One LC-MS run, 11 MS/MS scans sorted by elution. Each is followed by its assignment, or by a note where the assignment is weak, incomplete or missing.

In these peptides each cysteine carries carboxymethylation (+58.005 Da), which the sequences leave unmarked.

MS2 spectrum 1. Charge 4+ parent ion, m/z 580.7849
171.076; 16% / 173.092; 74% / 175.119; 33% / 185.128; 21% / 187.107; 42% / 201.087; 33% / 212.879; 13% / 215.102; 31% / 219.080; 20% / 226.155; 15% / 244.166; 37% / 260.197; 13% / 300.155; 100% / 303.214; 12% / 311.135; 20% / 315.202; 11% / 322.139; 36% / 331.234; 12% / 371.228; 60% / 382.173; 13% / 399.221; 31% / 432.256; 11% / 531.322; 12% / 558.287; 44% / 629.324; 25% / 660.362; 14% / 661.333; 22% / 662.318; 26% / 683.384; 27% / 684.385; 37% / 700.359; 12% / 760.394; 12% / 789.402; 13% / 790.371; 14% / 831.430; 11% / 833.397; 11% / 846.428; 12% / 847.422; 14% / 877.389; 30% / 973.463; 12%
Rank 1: AEPPKAPEQEQAAPGPAAGGEAPK plus a sodium ion in place of a proton (+21.982 Da), site not determined 40%
Peak annotations: 173.092 a_2; 201.087 b_2; 226.155 y_2-H2O; 244.166 y_2; 315.202 y_3; 558.287 y_6; 629.324 y_7; 700.359 y_8

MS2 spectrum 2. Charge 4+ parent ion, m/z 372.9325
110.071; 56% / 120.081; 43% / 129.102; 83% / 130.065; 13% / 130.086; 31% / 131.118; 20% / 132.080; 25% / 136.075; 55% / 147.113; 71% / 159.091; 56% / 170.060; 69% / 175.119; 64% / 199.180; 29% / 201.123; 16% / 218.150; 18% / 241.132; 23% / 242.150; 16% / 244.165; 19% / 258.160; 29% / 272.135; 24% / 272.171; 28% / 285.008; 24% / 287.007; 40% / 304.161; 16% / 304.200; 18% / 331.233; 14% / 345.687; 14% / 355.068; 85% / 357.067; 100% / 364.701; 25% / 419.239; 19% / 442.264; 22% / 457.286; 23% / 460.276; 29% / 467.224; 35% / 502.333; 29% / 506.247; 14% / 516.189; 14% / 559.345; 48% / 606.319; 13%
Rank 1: RDPHLACVAYER at M+1 99%
Modified residues: only the fixed ones
Chemical formula: C63H98N20O20S
Matched intensity: 22%
Peak annotations: 110.071 immonium H; 136.075 immonium Y; 175.119 y_1; 272.135 b_2; 304.161 y_2; 345.687 b_6++; 419.239 int. PHLA; 467.224 y_3; 506.247 b_4

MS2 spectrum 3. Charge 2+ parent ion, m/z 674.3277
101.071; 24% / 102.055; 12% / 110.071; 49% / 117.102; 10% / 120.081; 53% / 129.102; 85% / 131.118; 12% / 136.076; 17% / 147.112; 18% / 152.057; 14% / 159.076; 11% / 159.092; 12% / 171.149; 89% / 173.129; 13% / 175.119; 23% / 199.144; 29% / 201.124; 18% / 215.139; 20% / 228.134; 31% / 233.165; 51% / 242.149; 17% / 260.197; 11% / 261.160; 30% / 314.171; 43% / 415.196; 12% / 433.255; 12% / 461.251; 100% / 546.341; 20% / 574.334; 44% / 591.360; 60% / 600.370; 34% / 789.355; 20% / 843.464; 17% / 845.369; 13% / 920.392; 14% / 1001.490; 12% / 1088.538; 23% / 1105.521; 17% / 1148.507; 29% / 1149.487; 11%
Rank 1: VVDLMSHMASKE at M+1 70%
Peak annotations: 102.055 immonium E; 110.071 immonium H; 171.149 a_2; 199.144 b_2; 314.171 b_3; 789.355 y_7; 920.392 y_8; 1148.507 y_10

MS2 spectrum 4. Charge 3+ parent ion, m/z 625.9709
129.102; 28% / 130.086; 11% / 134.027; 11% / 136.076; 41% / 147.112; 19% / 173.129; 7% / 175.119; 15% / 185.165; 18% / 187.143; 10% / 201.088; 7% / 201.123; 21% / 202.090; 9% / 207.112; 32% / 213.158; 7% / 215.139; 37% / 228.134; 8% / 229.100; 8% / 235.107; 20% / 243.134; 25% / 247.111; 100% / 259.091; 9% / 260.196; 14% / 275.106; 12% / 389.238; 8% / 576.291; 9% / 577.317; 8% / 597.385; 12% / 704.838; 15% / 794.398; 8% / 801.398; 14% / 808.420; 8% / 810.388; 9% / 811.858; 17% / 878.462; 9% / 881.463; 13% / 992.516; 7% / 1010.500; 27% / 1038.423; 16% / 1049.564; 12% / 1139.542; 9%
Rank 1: CIAENTHGAIYANAELK 90%
Modified residues: only the fixed ones
Chemical formula: C80H126N22O28S
Precursor mass error: +4.1 ppm
Matched intensity: 42%
Species: Callithrix jacchus
Peak annotations: 129.102 y_1-H2O; 130.086 y_1-NH3; 134.027 a_1; 136.076 immonium Y; 147.112 y_1; 247.111 a_2; 260.196 y_2; 275.106 b_2; 389.238 y_3; 801.398 y_15++; 808.420 y_7; 1049.564 y_10

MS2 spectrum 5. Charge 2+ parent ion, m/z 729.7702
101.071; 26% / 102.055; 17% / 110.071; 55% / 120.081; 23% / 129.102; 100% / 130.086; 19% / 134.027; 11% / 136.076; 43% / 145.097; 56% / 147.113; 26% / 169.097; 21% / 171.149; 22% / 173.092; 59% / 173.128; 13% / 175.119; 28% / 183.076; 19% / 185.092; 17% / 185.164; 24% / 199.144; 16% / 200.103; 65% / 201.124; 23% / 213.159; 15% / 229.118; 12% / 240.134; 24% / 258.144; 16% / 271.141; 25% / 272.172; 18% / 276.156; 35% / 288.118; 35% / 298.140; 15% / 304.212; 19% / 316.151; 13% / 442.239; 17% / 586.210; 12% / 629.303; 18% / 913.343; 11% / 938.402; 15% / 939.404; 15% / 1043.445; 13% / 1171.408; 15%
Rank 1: TADPCCYGHTQF 50%
Peak annotations: 101.071 immonium Q; 110.071 immonium H; 120.081 immonium F; 136.076 immonium Y; 145.097 a_2; 173.092 b_2; 288.118 b_3; 586.210 y_9++; 913.343 y_7; 1171.408 y_9

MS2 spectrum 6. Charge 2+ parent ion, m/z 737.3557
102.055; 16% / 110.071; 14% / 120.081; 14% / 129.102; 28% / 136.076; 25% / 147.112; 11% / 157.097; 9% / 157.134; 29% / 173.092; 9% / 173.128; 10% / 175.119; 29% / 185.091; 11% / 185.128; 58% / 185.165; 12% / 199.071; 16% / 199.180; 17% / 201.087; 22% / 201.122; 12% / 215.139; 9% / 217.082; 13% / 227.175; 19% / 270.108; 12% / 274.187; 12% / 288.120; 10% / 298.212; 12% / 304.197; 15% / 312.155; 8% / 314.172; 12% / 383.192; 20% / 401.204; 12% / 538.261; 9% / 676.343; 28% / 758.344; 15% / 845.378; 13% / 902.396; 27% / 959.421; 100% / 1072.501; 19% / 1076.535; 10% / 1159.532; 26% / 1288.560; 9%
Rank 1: IAESLGGSGYSFER at M+1 99%
Modified residues: none
Chemical formula: C64H97N17O23
Matched intensity: 71%
Species: Callithrix jacchus
Peak annotations: 102.055 immonium E; 120.081 immonium F; 136.076 immonium Y; 157.134 a_2; 173.092 int. AE-CO; 173.128 int. SL-CO; 175.119 y_1; 185.128 b_2; 199.071 int. ES-H2O; 201.087 int. AE; 201.122 int. SL; 217.082 int. ES; 270.108 int. AES-H2O; 288.120 int. AES; 314.172 b_3; 383.192 b_4-H2O; 401.204 b_4; 538.261 y_4; 758.344 y_6; 845.378 y_7; 902.396 y_8; 959.421 y_9; 1072.501 y_10; 1159.532 y_11; 1288.560 y_12

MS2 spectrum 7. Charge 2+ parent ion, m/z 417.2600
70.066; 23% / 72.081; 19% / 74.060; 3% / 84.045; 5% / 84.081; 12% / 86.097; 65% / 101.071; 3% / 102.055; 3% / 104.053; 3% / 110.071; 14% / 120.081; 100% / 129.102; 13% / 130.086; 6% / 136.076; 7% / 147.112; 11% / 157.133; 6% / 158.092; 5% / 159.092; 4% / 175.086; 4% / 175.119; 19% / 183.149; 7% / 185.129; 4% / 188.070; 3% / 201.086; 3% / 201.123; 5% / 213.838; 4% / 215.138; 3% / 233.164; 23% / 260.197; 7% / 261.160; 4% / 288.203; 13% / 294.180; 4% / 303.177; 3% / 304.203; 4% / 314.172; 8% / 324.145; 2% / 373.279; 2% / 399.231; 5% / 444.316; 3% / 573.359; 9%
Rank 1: FLEALLK 85%
Modified residues: none
Chemical formula: C41H68N8O10
Precursor mass error: -0.5 ppm
Matched intensity: 64%
Peak annotations: 84.045 immonium E-H2O; 84.081 immonium K-NH3; 86.097 immonium L/I; 102.055 immonium E; 120.081 immonium F; 129.102 y_1-H2O; 130.086 y_1-NH3; 147.112 y_1; 157.133 int. AL-CO; 185.129 int. AL; 201.086 int. EA; 233.164 a_2; 260.197 y_2; 261.160 b_2; 314.172 int. LEA; 373.279 y_3; 444.316 y_4; 573.359 y_5

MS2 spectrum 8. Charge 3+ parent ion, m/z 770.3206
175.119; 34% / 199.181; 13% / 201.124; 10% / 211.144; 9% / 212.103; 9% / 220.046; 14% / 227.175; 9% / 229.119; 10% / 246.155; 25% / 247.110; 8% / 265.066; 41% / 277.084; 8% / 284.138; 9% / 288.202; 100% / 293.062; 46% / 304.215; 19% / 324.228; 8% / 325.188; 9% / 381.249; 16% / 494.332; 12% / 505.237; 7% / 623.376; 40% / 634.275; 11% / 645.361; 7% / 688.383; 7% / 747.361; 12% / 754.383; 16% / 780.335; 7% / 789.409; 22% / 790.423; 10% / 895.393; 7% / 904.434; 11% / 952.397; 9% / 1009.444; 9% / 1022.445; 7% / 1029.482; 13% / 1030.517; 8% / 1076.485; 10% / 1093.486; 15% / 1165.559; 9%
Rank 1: MCINTEWGAFGDDGSLEDIR plus a sodium ion in place of a proton (+21.982 Da), site not determined 40%
Peak annotations: 175.119 y_1; 201.124 int. SL; 229.119 int. DI; 265.066 a_2; 288.202 y_2; 293.062 b_2; 645.361 y_5; 789.409 y_7; 895.393 y_16++; 904.434 y_8; 952.397 y_17++; 1076.485 y_10

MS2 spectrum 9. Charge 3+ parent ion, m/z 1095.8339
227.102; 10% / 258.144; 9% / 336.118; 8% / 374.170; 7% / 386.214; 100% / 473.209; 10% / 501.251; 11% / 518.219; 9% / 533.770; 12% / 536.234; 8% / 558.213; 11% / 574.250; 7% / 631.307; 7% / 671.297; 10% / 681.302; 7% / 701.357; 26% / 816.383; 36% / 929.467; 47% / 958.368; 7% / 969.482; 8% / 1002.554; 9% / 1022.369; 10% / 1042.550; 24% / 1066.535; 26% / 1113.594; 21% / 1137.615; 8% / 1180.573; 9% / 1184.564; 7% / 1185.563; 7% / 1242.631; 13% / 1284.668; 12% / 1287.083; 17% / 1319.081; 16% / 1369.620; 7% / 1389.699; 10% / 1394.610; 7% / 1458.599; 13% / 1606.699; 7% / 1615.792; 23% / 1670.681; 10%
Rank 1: SLGYDLPM[+15.9949]VEEGEPDPEFEAILDTVDPNR, carrying a sodium ion in place of a proton (+21.982 Da) at an undetermined site 90%
Peak annotations: 227.102 int. PE; 258.144 b_3; 336.118 int. GYD; 374.170 int. PEF; 386.214 y_3; 473.209 int. DLPM[+15.9949]; 518.219 b_5-H2O; 536.234 b_5; 574.250 int. PEFEA; 631.307 b_6-H2O; 701.357 y_6; 816.383 y_7; 929.467 y_8; 1042.550 y_9; 1113.594 y_10; 1242.631 y_11; 1287.083 y_23-CH4SO++; 1319.081 y_23++; 1389.699 y_12; 1394.610 b_13-CH4SO; 1458.599 b_13; 1615.792 y_14; 1670.681 b_15

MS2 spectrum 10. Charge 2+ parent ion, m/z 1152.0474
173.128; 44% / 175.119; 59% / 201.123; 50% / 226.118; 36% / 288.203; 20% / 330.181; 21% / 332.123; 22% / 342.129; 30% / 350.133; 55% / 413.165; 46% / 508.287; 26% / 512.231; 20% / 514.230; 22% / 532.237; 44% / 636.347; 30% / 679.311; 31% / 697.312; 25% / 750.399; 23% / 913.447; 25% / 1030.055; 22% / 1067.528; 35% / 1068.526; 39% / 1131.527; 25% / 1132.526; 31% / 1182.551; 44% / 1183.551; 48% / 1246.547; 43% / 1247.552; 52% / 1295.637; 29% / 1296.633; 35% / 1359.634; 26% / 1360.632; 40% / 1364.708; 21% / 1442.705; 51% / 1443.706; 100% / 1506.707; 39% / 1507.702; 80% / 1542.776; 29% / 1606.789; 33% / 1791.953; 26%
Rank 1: SIFSDFVFLDAM[+15.9949]YNQGYIR at M+1 99%
Modified residues: oxidation on M12
Chemical formula: C107H152N24O31S
Matched intensity: 81%
Species: Callithrix jacchus
Peak annotations: 173.128 a_2; 175.119 y_1; 201.123 b_2; 288.203 y_2; 330.181 b_3-H2O; 332.123 int. FSD-H2O; 350.133 int. FSD; 508.287 y_4; 532.237 b_5-H2O; 636.347 y_5; 679.311 b_6-H2O; 697.312 b_6; 750.399 y_6; 913.447 y_7; 1067.528 y_9-CH4SO; 1068.526 y_9-CH4SO isotope; 1131.527 y_9; 1132.526 y_9 isotope; 1182.551 y_10-CH4SO; 1183.551 y_10-CH4SO isotope; 1246.547 y_10; 1247.552 y_10 isotope; 1295.637 y_11-CH4SO; 1296.633 y_11-CH4SO isotope; 1359.634 y_11; 1360.632 y_11 isotope; 1442.705 y_12-CH4SO; 1443.706 y_12-CH4SO isotope; 1506.707 y_12; 1507.702 y_12 isotope

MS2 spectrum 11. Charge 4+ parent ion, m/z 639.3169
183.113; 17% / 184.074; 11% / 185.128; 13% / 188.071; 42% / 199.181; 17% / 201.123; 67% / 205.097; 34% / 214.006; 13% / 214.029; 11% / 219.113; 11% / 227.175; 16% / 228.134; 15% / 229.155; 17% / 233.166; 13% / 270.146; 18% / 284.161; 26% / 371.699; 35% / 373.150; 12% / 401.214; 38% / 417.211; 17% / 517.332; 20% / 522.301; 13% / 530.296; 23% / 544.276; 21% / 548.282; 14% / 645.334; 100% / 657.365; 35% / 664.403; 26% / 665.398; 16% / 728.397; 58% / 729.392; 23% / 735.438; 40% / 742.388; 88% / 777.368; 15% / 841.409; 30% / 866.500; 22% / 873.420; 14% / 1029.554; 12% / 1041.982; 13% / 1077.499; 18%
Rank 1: LSTVASTDILATVLEEMPPFPER plus a calcium ion in place of two protons (+37.947 Da), site not determined 40%
Peak annotations: 183.113 b_2-H2O; 185.128 int. LA; 199.181 int. IL-CO; 201.123 b_2; 227.175 int. IL; 284.161 b_3-H2O; 371.699 y_6++; 401.214 y_3; 548.282 y_4; 645.334 y_5; 742.388 y_6; 873.420 y_7; 1041.982 y_18++; 1077.499 y_19++

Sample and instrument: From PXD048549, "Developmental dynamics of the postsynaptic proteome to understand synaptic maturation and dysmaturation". Organisms in this study: Callithrix jacchus and Mus musculus. The study tracks how the protein composition of the postsynaptic density changes during brain development in mice (2 to 12 weeks) and common marmosets (0 to 24 months) using label-free proteomics of purified postsynaptic density fractions. This dataset holds a single marmoset brain run, so it supports no within-dataset comparison. Sample conditions: health: normal; time: adult; extract: postsynaptic density fraction. Protease for the digest: trypsin. MS instrument: Q Exactive HF-X | fragmentation: HCD.